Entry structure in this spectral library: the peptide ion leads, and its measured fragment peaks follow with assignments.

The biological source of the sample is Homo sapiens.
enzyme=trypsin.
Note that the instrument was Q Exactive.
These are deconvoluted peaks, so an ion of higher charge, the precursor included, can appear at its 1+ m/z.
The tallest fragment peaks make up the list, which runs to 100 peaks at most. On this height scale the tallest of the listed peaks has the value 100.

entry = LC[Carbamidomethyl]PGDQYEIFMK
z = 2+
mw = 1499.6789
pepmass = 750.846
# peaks
  m=101.07 i=7 <immonium Q>
  m=102.05 i=3 <immonium E>
  m=104.05 i=3 <immonium M>
  m=110.07 i=5
  m=120.08 i=19 <immonium F>
  m=129.10 i=11 <y1-H2O>
  m=130.09 i=15 <y1-NH3>
  m=131.12 i=68
  m=133.04 i=4 <immonium C(cam)>
  m=136.08 i=20 <immonium Y>
  m=147.11 i=21 <y1>
  m=155.08 i=5 <PG internal>
  m=156.08 i=4
  m=157.13 i=16
  m=173.13 i=3
  m=175.12 i=13
  m=197.31 i=2
  m=199.18 i=22
  m=201.12 i=3
  m=212.07 i=3
  m=215.14 i=3 <EI-CO internal>
  m=227.17 i=9
  m=243.13 i=2 <EI internal>
  m=244.16 i=3
  m=246.13 i=19 <a2>
  m=257.10 i=16
  m=260.14 i=3 <y2-H2O>
  m=270.11 i=15 <PGD internal>
  m=274.12 i=22 <b2>
  m=278.15 i=12 <y2>
  m=283.14 i=12
  m=287.13 i=4
  m=306.14 i=2
  m=311.14 i=3
  m=316.16 i=3
  m=353.15 i=2
  m=369.79 i=2
  m=381.14 i=2
  m=398.16 i=16 <PGDQ internal>
  m=421.17 i=3 <QYE internal>
  m=425.22 i=9 <y3>
  m=468.15 i=2
  m=476.27 i=3
  m=533.23 i=3
  m=538.30 i=8 <y4>
  m=561.23 i=8 <PGDQY internal>
  m=566.30 i=10
  m=621.86 i=3
  m=662.28 i=2
  m=667.34 i=8 <y5>
  m=673.25 i=3
  m=676.38 i=4
  m=690.27 i=32 <PGDQYE internal>
  m=708.41 i=27
  m=734.37 i=12
  m=803.35 i=27
  m=830.40 i=8 <y6>
  m=863.45 i=3
  m=919.47 i=3
  m=920.50 i=2
  m=941.45 i=3 <y7-NH3>
  m=950.41 i=9
  m=951.43 i=3
  m=958.45 i=4 <y7>
  m=1073.50 i=3 <y8>
  m=1130.51 i=20 <y9>
  m=1227.56 i=100 <y10>
$$$$
Certainty: firm

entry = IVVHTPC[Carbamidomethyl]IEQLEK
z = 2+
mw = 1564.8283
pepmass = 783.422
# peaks
  m=101.07 i=9 <immonium Q>
  m=102.06 i=10 <immonium E>
  m=104.05 i=4
  m=110.07 i=50 <immonium H>
  m=115.09 i=2
  m=120.08 i=22
  m=129.07 i=4
  m=129.10 i=29 <y1-H2O>
  m=130.09 i=12 <y1-NH3>
  m=133.04 i=3 <immonium C(cam)>
  m=136.08 i=18
  m=147.11 i=22 <y1>
  m=169.13 i=3
  m=173.09 i=3
  m=175.12 i=19
  m=183.11 i=3
  m=184.99 i=2
  m=185.16 i=28 <a2>
  m=197.13 i=4
  m=201.09 i=3
  m=201.12 i=8
  m=209.14 i=4 <VH-CO internal>
  m=213.16 i=36 <b2>
  m=215.14 i=11 <IE-CO internal>
  m=217.13 i=2
  m=219.08 i=3
  m=221.36 i=2
  m=229.12 i=4
  m=237.13 i=20 <VH internal>
  m=239.11 i=23 <HT internal>
  m=240.13 i=4
  m=243.13 i=4 <IE internal>
  m=244.17 i=4
  m=258.09 i=5 <PC[Carbamidomethyl] internal>
  m=258.14 i=14 <y2-H2O>
  m=272.17 i=65
  m=276.15 i=11 <y2>
  m=277.12 i=4
  m=283.14 i=9
  m=288.20 i=5
  m=305.19 i=3
  m=311.14 i=3
  m=320.17 i=2 <VHT-H2O internal>
  m=336.20 i=3 <VVH internal>
  m=338.18 i=12 <VHT internal>
  m=386.18 i=2
  m=389.24 i=4 <y3>
  m=392.15 i=2
  m=421.29 i=9 <a4>
  m=449.29 i=9 <b4>
  m=451.26 i=3
  m=465.25 i=3
  m=491.24 i=3
  m=500.21 i=3 <PC[Carbamidomethyl]IE internal>
  m=522.34 i=4 <a5>
  m=525.28 i=3 <b9++>
  m=532.33 i=4 <b5-H2O>
  m=550.33 i=17 <b5>
  m=559.32 i=5
  m=569.26 i=3
  m=614.48 i=2
  m=627.81 i=4 <y10++>
  m=628.28 i=4 <PC[Carbamidomethyl]IEQ internal>
  m=646.34 i=4 <y5>
  m=662.80 i=4
  m=668.34 i=7 <y11-H2O++>
  m=674.35 i=5
  m=677.30 i=2
  m=684.34 i=3
  m=720.31 i=3
  m=729.32 i=3
  m=741.36 i=5 <PC[Carbamidomethyl]IEQL internal>
  m=759.43 i=4 <y6>
  m=774.42 i=2 <precursor-H2O++>
  m=774.91 i=5 <precursor-NH3++>
  m=803.39 i=7
  m=870.40 i=4
  m=919.45 i=3 <y7>
  m=950.46 i=5
  m=951.46 i=9
  m=967.75 i=3
  m=999.47 i=3 <y8-NH3>
  m=1012.49 i=3
  m=1016.51 i=100 <y8>
  m=1032.55 i=3
  m=1051.54 i=3
  m=1074.52 i=3
  m=1117.55 i=28 <y9>
  m=1127.52 i=3
  m=1161.57 i=3
  m=1177.59 i=4 <b10>
  m=1178.57 i=16
  m=1215.49 i=49
  m=1224.58 i=3
  m=1225.55 i=7
  m=1225.56 i=5
  m=1236.60 i=41 <y10-H2O>
  m=1254.61 i=12 <y10>
  m=1322.61 i=82
  m=1486.66 i=6
$$$$
Certainty: firm

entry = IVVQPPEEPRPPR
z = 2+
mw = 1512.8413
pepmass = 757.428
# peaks
  m=101.07 i=2 <immonium Q>
  m=110.07 i=1
  m=117.10 i=1
  m=129.10 i=2
  m=147.11 i=1
  m=173.13 i=1
  m=175.12 i=5 <y1>
  m=185.16 i=8 <a2>
  m=192.22 i=1
  m=201.12 i=1
  m=203.06 i=1
  m=211.11 i=1
  m=213.16 i=13 <b2>
  m=228.13 i=2
  m=244.13 i=1
  m=260.20 i=1
  m=270.14 i=1
  m=272.17 i=7 <y2>
  m=312.23 i=4 <b3>
  m=324.15 i=1 <PPE internal>
  m=369.22 i=2 <y3>
  m=453.20 i=2 <PPEE internal>
  m=537.78 i=15 <y9++>
  m=593.30 i=4 <y10-NH3++>
  m=601.82 i=1 <y10++>
  m=622.38 i=7 <y5>
  m=636.35 i=1
  m=651.36 i=2 <y11++>
  m=651.85 i=2
  m=685.89 i=3
  m=701.36 i=1
  m=804.39 i=1
  m=849.37 i=1
  m=850.38 i=2
  m=918.47 i=2
  m=921.93 i=3
  m=928.41 i=1
  m=977.52 i=2 <y8>
  m=1032.57 i=1
  m=1057.53 i=8
  m=1057.54 i=7 <y9-NH3>
  m=1074.57 i=12 <y9>
  m=1185.60 i=2 <y10-NH3>
  m=1241.53 i=1
  m=1368.75 i=14
  m=1513.84 i=100 <precursor>
  m=1768.79 i=3
$$$$
Certainty: firm

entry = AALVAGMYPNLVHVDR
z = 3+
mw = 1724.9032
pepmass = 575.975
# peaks
  m=102.06 i=7
  m=104.05 i=18 <immonium M>
  m=110.07 i=2 <immonium H>
  m=113.07 i=2
  m=115.09 i=6 <a2>
  m=120.08 i=3
  m=129.10 i=4
  m=130.05 i=3
  m=130.09 i=3
  m=133.09 i=2
  m=136.08 i=30 <immonium Y>
  m=141.07 i=1
  m=143.08 i=10 <b2>
  m=143.12 i=2 <VA-CO internal>
  m=147.11 i=6
  m=157.13 i=3 <AL-CO internal>
  m=159.11 i=3
  m=169.06 i=4
  m=169.10 i=2
  m=169.13 i=1
  m=171.08 i=3
  m=171.11 i=3 <VA internal>
  m=173.13 i=2
  m=175.12 i=12 <y1>
  m=185.13 i=3 <AL internal>
  m=185.16 i=13 <LV-CO internal>
  m=187.07 i=3
  m=189.07 i=2 <GM internal>
  m=197.13 i=3
  m=211.14 i=8
  m=212.10 i=8 <PN internal>
  m=213.16 i=5 <LV internal>
  m=214.12 i=3
  m=215.08 i=3
  m=219.11 i=2
  m=228.13 i=5 <NL internal>
  m=237.13 i=2 <VH internal>
  m=242.15 i=2
  m=249.16 i=3
  m=256.16 i=25 <b3>
  m=260.11 i=9 <AGM internal>
  m=267.12 i=4
  m=277.15 i=2
  m=278.15 i=5
  m=283.18 i=3
  m=284.19 i=3 <ALV internal>
  m=298.10 i=3
  m=325.19 i=6 <PNL internal>
  m=327.20 i=2 <NLV internal>
  m=327.24 i=4 <a4>
  m=355.23 i=3 <b4>
  m=358.16 i=4
  m=367.12 i=3
  m=385.13 i=3
  m=389.21 i=4 <y3>
  m=391.24 i=2
  m=395.18 i=2
  m=396.26 i=1
  m=416.25 i=1
  m=452.21 i=2
  m=466.75 i=1 <y8-NH3++>
  m=467.25 i=2 <y8-NH3++ 13C>
  m=506.26 i=3
  m=515.33 i=2
  m=526.27 i=18 <y4>
  m=532.33 i=5
  m=561.31 i=2 <PNLVH internal>
  m=617.29 i=2
  m=625.34 i=13 <y5>
  m=635.30 i=12
  m=645.35 i=2
  m=715.39 i=1
  m=738.42 i=7 <y6>
  m=748.39 i=7
  m=762.42 i=2
  m=765.42 i=4
  m=775.40 i=4
  m=779.41 i=2
  m=824.42 i=4
  m=835.42 i=9
  m=852.46 i=13 <y7>
  m=857.34 i=1
  m=863.43 i=3
  m=875.50 i=2
  m=891.46 i=1
  m=932.49 i=4 <y8-NH3>
  m=937.51 i=6
  m=949.52 i=100 <y8>
  m=1021.49 i=1
  m=1095.56 i=2 <y9-NH3>
  m=1112.58 i=13
  m=1112.59 i=8 <y9>
  m=1300.63 i=1
  m=1530.81 i=4
$$$$
Certainty: firm